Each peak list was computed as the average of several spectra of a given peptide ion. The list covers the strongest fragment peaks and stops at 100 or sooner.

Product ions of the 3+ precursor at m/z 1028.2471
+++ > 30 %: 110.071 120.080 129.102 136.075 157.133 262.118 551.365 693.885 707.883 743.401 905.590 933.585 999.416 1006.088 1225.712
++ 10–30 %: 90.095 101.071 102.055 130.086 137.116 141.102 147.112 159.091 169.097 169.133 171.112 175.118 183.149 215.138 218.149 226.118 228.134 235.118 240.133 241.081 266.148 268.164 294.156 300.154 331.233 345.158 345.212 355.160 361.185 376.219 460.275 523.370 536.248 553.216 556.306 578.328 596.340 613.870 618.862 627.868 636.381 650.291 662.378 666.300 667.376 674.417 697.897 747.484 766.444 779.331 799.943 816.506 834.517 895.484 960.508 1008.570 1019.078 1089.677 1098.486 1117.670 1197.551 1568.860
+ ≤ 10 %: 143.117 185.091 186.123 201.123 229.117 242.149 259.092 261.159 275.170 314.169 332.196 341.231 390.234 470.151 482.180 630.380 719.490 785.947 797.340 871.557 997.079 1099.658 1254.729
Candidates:
1. RALPLPVSVPSHC[Carbamidomethyl]ALMKPAADKLAVELAK [0.99]
Mods: carbamidomethylation on C13; Calculated monoisotopic mass: 3081.7195 Da; Protein match: Malonyl CoA-acyl carrier protein transacylase (fabD, P0AAI9); Organism: Escherichia coli; Order taken from the database: R1-L3, P4-L5, P6-V7, P10-S11, M16-K17, P18-D21, K22-L23, A24-V25
Interpreted peaks:
110.071,Imm-H
933.585,b9
905.590,a9
129.102,y1-H2O
743.401,b14(2+)
551.365,b5
707.883,b13(2+)
1225.712,y12
147.112,y1
799.943,b15(2+)
1117.670,b11
218.149,y2
355.160,PAAD internal
834.517,b8
240.133,PAA internal
130.086,y1-NH3
345.158,C[Carbamidomethyl]AL internal
627.868,b12(2+)
666.300,PSHC[Carbamidomethyl]AL internal
523.370,a5
747.484,b7
553.216,PSHC[Carbamidomethyl]A internal
816.506,b8-H2O
331.233,y3
102.055,Imm-E
618.862,b12-H2O(2+)
1089.677,a11
460.275,y4
596.340,PAADKL internal
300.154,AVE internal
630.380,y6
482.180,PSHC[Carbamidomethyl] internal
1254.729,b12
341.231,b3
314.169,ELA internal
719.490,a7
871.557,y8
201.123,y2-NH3
1099.658,b11-H2O

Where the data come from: Origin (species): Escherichia coli. MS/MS fragmentation: HCD.